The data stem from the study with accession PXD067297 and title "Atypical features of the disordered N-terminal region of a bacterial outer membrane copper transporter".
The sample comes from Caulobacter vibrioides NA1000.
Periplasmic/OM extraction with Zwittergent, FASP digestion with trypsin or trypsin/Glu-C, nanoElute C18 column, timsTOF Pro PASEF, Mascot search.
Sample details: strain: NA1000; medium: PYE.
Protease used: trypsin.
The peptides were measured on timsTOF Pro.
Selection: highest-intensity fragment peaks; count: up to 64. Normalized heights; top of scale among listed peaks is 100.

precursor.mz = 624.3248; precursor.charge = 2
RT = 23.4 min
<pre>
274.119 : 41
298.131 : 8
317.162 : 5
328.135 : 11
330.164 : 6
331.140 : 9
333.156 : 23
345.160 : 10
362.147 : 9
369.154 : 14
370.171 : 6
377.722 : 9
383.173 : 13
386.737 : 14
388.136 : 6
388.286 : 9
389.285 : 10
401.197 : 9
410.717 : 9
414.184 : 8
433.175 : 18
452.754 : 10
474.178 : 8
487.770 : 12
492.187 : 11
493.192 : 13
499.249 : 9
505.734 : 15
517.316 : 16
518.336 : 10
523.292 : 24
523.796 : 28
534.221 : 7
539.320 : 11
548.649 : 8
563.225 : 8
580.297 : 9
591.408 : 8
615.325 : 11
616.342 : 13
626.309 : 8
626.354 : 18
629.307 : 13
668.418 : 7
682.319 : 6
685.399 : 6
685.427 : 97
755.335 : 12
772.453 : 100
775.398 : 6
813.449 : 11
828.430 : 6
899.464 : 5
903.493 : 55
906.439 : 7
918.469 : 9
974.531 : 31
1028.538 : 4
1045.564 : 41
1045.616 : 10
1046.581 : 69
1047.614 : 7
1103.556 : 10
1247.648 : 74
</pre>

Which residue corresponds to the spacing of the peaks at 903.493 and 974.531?
The distance between the peaks is 71.038, which fits the residue mass of alanine (A), 71.037.

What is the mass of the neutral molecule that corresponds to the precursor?
Multiplying (m/z − 1.00728) by 2 gives a neutral mass of 1246.635 Da.

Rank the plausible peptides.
{"AMAAMSPAELKK": 0.99}

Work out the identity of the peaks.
{"772.453": "y7", "685.427": "y6", "1247.648": "p", "903.493": "y8", "274.119": "b3", "1045.564": "y10", "974.531": "y9", "523.796": "y10^2 M+1", "523.292": "y10^2", "386.737": "y7^2", "487.770": "y9^2", "539.320": "int. PAELK", "615.325": "p-18^2", "345.160": "b4", "580.297": "y11-17^2", "388.286": "y3", "377.722": "y7-18^2", "563.225": "b6", "317.162": "a4", "1028.538": "y10-17"}

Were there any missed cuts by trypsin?
The number of missed sites is 1: after K11.